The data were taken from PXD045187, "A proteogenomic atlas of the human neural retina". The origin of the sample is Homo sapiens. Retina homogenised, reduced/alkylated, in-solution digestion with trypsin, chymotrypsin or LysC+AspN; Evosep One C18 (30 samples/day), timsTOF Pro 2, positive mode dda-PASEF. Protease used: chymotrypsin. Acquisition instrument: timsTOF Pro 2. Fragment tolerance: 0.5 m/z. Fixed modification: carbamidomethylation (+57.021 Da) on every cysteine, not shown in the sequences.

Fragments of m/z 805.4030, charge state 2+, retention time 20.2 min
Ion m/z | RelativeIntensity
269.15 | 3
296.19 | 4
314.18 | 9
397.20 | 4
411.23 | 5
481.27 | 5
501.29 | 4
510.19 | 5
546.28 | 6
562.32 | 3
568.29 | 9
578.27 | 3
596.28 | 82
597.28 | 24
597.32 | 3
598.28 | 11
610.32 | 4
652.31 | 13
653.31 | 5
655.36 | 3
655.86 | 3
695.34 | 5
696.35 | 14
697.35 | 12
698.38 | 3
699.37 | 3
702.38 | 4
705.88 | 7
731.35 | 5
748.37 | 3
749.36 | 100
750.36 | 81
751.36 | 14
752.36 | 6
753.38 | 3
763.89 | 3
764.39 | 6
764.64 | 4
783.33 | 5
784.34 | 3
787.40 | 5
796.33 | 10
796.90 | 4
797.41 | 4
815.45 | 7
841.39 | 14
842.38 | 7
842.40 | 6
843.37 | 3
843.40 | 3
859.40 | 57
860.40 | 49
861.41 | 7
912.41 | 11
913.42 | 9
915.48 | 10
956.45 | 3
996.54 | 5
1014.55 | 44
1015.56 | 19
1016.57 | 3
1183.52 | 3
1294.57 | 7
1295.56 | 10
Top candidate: VNKSGQSLTVPESTY
Conf.: 90%
Formula: C69H112N18O26; Mass error: -5.0 ppm; Matched intensity: 23%; Backbone bonds with an ion: 2 of 14; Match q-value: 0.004
Matched peaks: 314.18 (a3), 411.23 (b4-H2O), 481.27 (y4-H2O), 578.27 (y5-H2O), 596.28 (y5), 695.34 (y6), 915.48 (b9), 1014.55 (b10), 1015.56 (b10 isotope)